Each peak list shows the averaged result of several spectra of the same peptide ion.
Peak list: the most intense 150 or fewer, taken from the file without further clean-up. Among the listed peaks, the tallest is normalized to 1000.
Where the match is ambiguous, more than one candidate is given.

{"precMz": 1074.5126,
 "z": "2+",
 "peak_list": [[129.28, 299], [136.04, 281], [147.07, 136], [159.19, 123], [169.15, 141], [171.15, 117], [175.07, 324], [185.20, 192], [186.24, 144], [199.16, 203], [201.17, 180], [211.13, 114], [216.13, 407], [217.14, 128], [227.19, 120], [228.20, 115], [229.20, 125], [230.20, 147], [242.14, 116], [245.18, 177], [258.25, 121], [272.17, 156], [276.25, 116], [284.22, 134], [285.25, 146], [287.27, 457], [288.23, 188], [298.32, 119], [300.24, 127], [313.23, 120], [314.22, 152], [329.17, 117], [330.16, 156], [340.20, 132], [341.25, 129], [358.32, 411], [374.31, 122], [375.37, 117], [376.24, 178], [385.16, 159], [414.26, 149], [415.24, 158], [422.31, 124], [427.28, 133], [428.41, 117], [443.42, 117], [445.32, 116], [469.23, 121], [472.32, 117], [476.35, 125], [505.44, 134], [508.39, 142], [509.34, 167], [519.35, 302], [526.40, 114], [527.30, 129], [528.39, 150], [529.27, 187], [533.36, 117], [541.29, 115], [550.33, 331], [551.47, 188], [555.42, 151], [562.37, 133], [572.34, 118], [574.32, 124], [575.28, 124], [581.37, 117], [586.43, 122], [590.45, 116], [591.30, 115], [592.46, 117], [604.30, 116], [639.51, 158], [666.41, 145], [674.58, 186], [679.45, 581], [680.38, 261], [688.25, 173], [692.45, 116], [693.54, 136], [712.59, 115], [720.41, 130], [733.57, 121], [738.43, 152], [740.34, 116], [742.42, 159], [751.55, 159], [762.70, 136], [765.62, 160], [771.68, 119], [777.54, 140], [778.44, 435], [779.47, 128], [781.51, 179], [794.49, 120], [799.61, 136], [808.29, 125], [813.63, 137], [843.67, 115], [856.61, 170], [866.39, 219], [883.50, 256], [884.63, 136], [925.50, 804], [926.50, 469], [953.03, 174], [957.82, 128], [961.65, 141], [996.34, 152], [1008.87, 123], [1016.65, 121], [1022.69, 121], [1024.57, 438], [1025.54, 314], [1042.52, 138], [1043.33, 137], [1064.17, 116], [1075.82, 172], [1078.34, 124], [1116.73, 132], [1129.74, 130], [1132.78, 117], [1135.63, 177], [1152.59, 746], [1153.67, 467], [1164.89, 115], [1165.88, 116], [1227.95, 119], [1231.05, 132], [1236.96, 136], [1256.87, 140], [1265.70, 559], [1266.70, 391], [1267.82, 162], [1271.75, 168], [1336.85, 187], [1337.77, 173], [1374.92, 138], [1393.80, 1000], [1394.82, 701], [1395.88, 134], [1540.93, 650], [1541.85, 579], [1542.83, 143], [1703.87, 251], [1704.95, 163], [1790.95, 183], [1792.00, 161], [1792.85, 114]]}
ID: TNAASYFGALQVFVEQC[+57.0215]SR
Confidence: 99%
Mods: carbamidomethylation on C17
Monoisotopic mass: 2147.0106 Da
Intensity explained: 47%
Explained peaks:
136.04,imm. Y
175.07,y1
199.16,b2-NH3
216.13,b2
245.18,y2-NH3
287.27,b3
340.20,b4-H2O
358.32,b4
422.31,y3
427.28,b5-H2O
445.32,b5
550.33,y4
679.45,y5
680.38,y5 iso1
738.43,b7-NH3
778.44,y6
779.47,y6 iso1
794.49,b8-H2O
883.50,b9
884.63,b9 iso1
925.50,y7
926.50,y7 iso1
1024.57,y8
1025.54,y8 iso1
1135.63,y9-NH3
1152.59,y9
1153.67,y9 iso1
1265.70,y10
1266.70,y10 iso1
1336.85,y11
1337.77,y11 iso1
1393.80,y12
1394.82,y12 iso1
1540.93,y13
1541.85,y13 iso1
1703.87,y14
1704.95,y14 iso1
1790.95,y15
1792.00,y15 iso1

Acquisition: The sample was taken from Zea mays. The technique used to fragment the peptides was HCD. Fragments were measured at unit resolution, so match them within 0.5 m/z.